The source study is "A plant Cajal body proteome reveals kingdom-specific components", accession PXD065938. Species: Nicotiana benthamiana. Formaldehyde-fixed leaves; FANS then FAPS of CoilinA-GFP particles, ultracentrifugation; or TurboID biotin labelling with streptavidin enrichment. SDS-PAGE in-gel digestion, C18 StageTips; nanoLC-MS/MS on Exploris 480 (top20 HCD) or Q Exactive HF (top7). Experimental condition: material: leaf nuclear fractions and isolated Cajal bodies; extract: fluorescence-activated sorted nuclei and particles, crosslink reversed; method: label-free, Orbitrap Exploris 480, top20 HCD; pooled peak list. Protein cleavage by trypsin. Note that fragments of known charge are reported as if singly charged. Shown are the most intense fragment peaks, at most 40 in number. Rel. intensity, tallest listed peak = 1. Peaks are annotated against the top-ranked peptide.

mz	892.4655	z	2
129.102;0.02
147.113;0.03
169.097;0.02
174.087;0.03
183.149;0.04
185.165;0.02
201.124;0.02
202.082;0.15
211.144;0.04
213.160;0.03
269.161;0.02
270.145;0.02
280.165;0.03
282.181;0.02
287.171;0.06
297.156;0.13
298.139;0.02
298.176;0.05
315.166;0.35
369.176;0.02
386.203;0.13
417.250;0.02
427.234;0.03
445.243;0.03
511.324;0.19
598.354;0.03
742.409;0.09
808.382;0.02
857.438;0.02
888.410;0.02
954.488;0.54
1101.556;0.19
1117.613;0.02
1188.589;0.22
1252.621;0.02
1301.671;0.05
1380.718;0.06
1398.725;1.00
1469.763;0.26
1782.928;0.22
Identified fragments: y1 at 147.113, y5 at 511.324, y6 at 598.354, y8 at 742.409, y9 at 857.438, y10 at 954.488, y11 at 1101.556, y12 at 1188.589, y13 at 1301.671, y14 at 1398.725, y15 at 1469.763, b2 at 202.082, b3 at 315.166, b4 at 386.203, y1-H2O at 129.102, y14-H2O at 1380.718, b3-H2O at 297.156, b3-NH3 at 298.139, b4-NH3 at 369.176, a2 at 174.087, a3 at 287.171, AP internal at 169.097, PL-CO internal at 183.149, SI internal at 201.124, PL internal at 211.144, PLS-H2O internal at 280.165, IAP internal at 282.181, PLS internal at 298.176, PLSF internal at 445.243
Putative peptide: NSIAPLSFPDGSSPPAVK - 99%
PTMs: none; Elemental formula: C80H126N20O26; Calculated monoisotopic mass: 1782.9152 Da; Precursor error: +0.7 ppm; Intensity explained: 90%; Cleavages seen: 12 of 17; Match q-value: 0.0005; Observed mass: 1782.916 Da